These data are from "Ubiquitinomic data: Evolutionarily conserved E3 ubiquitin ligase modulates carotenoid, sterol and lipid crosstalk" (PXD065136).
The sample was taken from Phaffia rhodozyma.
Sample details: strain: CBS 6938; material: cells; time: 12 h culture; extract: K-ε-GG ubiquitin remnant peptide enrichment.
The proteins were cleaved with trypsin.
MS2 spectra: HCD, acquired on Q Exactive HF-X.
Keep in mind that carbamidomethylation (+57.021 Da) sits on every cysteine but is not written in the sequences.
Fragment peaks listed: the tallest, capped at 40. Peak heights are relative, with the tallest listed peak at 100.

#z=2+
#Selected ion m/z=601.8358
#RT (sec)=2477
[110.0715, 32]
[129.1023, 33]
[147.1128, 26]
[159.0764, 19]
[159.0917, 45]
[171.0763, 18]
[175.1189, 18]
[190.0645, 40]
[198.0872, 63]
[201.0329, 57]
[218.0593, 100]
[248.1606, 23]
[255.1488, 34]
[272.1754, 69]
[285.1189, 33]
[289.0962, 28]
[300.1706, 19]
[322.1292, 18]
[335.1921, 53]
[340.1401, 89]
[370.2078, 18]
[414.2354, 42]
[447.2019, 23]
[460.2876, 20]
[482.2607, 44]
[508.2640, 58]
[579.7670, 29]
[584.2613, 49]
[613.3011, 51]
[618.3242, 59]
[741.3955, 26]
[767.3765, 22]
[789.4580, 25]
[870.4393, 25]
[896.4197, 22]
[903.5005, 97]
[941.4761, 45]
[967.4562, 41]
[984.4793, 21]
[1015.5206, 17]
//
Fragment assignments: 175.1189 (y1 +R), 460.2876 (y4 +LAT), 789.4580 (y6 +SK(+114.04)), 903.5005 (y7 +N), 300.1706 (b2 +WL), 272.1754 (a2), 159.0917 (imm(W))
ID: WLNSK(+114.04)LATR, 99%
Molecular formula: C53H87N17O15
Precursor error: +0.2 ppm
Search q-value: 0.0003
Organism: Phaffia rhodozyma
Order not shown by the fragments: W1-L2, S4-K5, L6-T8